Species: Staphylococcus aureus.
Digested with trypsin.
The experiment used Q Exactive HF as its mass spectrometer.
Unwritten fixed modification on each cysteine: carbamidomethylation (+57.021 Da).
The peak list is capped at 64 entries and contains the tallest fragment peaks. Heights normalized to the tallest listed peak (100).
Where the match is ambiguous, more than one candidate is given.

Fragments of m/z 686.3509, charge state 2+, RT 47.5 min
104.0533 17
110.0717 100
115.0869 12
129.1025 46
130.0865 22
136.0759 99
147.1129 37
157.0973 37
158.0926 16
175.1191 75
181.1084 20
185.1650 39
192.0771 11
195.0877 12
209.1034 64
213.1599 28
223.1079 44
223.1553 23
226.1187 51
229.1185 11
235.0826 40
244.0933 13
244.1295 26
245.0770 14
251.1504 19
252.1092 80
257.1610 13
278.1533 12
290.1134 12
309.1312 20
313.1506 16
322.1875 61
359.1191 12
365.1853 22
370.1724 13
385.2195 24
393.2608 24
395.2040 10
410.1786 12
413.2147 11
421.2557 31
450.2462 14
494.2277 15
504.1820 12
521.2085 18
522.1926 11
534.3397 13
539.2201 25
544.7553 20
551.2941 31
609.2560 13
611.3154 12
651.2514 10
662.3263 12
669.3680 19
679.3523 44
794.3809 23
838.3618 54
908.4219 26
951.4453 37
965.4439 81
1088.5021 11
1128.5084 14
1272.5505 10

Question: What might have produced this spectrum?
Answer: VLAHITQDESMK
Est. probability: 0.99
Alternative assignments: -

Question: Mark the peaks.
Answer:
104.0533 → imm(M)
110.0717 → imm(H)
129.1025 → y1-H2O
130.0865 → y1-NH3
147.1129 → y1
185.1650 → a2
213.1599 → b2
278.1533 → y2
322.1875 → LAH internal
365.1853 → y3
393.2608 → a4
421.2557 → b4
494.2277 → y4
534.3397 → b5
544.7553 → y9²⁺
609.2560 → y5
838.3618 → y7
951.4453 → y8
1088.5021 → y9

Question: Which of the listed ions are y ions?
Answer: y1, y2, y3, y4, y5, y7, y8 and y9.

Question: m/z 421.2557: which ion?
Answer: At m/z 421.2557: b4, corresponding to the first 4 residues (VLAH), charge 1+.